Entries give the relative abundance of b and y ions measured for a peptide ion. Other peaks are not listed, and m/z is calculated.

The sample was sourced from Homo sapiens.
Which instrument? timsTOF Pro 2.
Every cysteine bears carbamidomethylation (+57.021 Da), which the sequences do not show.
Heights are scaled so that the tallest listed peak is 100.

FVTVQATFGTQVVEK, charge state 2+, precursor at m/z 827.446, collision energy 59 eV
247.14 35 b2
276.16 44 y2
348.19 63 b3
375.22 50 y3
474.29 100 y4
575.32 32 b5
602.35 48 y5
703.40 30 y6
760.42 47 y7
907.49 28 y8
1008.54 25 y9
1079.57 55 y10
1207.63 58 y11
1306.70 12 y12
1407.75 22 y13

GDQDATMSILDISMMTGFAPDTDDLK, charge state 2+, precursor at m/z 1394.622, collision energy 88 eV
301.11 84 b3
487.18 81 b5
490.25 57 y4
588.23 52 b6
591.30 68 y5
803.38 100 y7
806.30 40 b8
874.42 64 y8
1078.51 56 y10
1147.49 60 b11
1179.55 56 y11
1260.58 29 b12
1310.59 38 y12
1528.67 55 y14
1641.75 30 y15
1756.78 36 y16
1869.86 20 y17

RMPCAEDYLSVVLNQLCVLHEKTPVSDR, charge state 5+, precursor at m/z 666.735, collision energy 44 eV
534.78 100 y9++
545.23 95 b4
616.27 28 b5
720.87 81 y12++
745.31 48 b6
777.41 60 y13++
802.44 30 y7
860.34 67 b7
931.48 53 y8
955.00 67 y16++
1004.54 45 y17++
1023.40 92 b8
1068.54 56 y9
1136.49 50 b9
1181.63 55 y10
1223.52 31 b10
1440.73 53 y12

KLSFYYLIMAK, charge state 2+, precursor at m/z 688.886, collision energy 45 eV
349.19 78 y3
462.27 95 y4
802.41 100 b6
901.49 50 y7
915.50 59 b7
1048.55 82 y8
1135.59 66 y9
1248.67 34 y10

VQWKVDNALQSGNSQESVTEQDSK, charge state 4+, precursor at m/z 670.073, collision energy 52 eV
234.14 64 y2
349.17 61 y3
447.21 64 y8++
471.25 65 b8++
477.23 43 y4
542.31 40 b4
606.27 100 y5
641.38 42 b5
707.32 73 y6
756.40 83 b6
806.39 56 y7
870.45 67 b7
893.42 69 y8
941.48 57 b8
1022.46 53 y9
1054.57 18 b9
1150.52 43 y10
1225.58 44 y22++

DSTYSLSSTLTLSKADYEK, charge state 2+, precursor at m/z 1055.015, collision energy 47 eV
276.16 64 y2
439.22 29 y3
554.25 47 y4
625.28 32 y5
667.29 63 b6
753.38 57 y6
754.33 24 b7
840.41 48 y7
953.49 11 y8
1054.54 100 y9
1055.49 36 b10
1156.54 50 b11
1167.63 35 y10
1268.67 68 y11
1269.62 37 b12
1355.71 45 y12
1442.74 37 y13
1555.79 19 b15
1555.82 22 y14
1642.85 59 y15
1670.81 25 b16
1962.92 32 b18

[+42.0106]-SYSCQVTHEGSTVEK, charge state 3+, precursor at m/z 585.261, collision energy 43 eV
276.16 69 y2
375.22 44 y3
443.72 38 y8++
476.27 68 y4
494.24 85 y9++
540.18 20 b4
543.77 27 y10++
563.30 50 y5
596.24 18 b10++
607.80 29 y11++
620.33 94 y6
687.82 30 y12++
690.28 16 b12++
731.34 60 y13++
749.37 74 y7
886.43 69 y8
987.47 100 y9
1005.41 17 b8
1086.54 57 y10
1134.45 16 b9
1214.60 34 y11
1461.66 6 y13

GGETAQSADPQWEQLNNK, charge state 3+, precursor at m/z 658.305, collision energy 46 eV
261.16 100 y2
375.20 43 y3
416.18 36 b5
488.28 34 y4
544.24 34 b6
616.34 46 y5
631.27 34 b7
702.31 16 b8
745.38 23 y6
779.37 43 y13++
817.33 67 b9
914.39 38 b10
931.46 57 y7
1042.44 29 b11
1059.52 25 y8
1156.57 33 y9
1228.52 8 b12
1342.64 20 y11
1557.73 37 y13

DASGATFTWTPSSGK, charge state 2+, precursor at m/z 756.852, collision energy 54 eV
274.10 25 b3
291.17 18 y3
331.12 14 b4
378.20 28 y4
402.16 19 b5
475.25 100 y5
503.21 10 b6
576.30 40 y6
751.33 14 b8
762.38 27 y7
863.43 20 y8
937.41 7 b9
1010.49 14 y9
1038.45 7 b10
1111.54 8 y10
1182.58 4 y11
1239.60 12 y12
1326.63 8 y13

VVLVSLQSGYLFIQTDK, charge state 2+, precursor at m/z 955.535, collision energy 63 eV
312.23 100 b3
363.19 58 y3
411.30 30 b4
491.25 47 y4
498.33 38 b5
604.33 73 y5
611.41 40 b6
751.40 72 y6
864.48 31 y7
1027.55 21 y8
1084.57 83 y9
1171.60 52 y10
1299.66 54 y11
1412.74 38 y12
1419.82 7 b13
1499.77 43 y13
1598.84 31 y14
1711.93 41 y15